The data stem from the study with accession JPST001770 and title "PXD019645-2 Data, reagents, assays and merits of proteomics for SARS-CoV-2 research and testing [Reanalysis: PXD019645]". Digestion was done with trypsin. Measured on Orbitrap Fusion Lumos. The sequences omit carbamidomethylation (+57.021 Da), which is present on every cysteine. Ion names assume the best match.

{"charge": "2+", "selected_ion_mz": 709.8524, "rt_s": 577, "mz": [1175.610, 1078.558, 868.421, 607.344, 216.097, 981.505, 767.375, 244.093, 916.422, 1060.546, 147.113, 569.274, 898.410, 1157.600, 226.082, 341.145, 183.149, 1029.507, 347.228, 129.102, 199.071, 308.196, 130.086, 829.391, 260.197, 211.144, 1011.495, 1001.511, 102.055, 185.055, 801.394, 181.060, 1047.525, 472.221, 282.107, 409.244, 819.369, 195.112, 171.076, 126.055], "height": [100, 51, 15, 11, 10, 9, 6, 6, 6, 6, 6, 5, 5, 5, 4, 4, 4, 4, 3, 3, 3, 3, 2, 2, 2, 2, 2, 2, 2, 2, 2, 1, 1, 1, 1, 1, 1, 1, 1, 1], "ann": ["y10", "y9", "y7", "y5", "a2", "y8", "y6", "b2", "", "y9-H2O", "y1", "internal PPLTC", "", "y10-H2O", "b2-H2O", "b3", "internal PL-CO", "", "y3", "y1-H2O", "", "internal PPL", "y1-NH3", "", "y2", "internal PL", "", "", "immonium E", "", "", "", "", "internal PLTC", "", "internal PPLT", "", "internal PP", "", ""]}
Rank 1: NEPPLTCPYSLK
Probability: 0.99
PTMs: only the fixed ones | Chemical formula: C63H99N15O20S | Matched intensity: 88% | Bond coverage: 9 of 11 | Neutral mass: 1417.690 Da | Order not shown by the fragments: N1-E2, P8-Y9